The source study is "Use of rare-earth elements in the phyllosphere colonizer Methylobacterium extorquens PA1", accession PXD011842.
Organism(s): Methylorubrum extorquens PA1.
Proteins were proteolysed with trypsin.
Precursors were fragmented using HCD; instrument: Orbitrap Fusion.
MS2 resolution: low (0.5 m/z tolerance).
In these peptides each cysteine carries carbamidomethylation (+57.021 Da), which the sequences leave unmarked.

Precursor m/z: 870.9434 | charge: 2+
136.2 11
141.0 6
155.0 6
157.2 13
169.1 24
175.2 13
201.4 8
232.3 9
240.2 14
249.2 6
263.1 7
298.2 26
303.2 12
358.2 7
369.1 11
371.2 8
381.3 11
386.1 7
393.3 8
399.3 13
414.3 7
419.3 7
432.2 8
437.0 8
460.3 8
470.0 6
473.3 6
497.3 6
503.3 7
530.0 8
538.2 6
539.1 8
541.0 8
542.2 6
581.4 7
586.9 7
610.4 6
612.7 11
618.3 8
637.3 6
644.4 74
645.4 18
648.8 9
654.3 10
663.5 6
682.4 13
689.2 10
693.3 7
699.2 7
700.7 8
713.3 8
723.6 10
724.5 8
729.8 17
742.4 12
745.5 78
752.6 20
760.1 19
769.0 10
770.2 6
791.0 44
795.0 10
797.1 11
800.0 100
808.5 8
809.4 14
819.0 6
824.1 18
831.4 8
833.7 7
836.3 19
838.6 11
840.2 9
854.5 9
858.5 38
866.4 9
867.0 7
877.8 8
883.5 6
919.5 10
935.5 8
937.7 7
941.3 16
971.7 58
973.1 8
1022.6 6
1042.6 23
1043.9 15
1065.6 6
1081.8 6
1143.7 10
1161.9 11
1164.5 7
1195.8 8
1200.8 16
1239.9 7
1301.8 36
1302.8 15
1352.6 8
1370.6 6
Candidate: AAPAETGTALLTPDEAGR (prob. 99%)
PTMs: none; Theoretical neutral mass: 1739.8690 Da; Cleavages seen: 14 of 17; Source protein: NAD(+) diphosphatase (Mchl_4911, B7KSK8); Protein's organism: Methylorubrum extorquens; Order not shown by the fragments: A4-E5, P13-D14
Peak identities:
175.2  y1
232.3  y2
303.2  y3
432.2  y4
644.4  y6
745.5  y7
858.5  y8
971.7  y9
1042.6  y10
1143.7  y11
1200.8  y12
1301.8  y13
800.0  y16++
240.2  b3
883.5  b10
157.2  y1-H2O
414.3  y4-H2O
791.0  y16-H2O++
752.6  b9-H2O
645.4  y6 isotope
1302.8  y13 isotope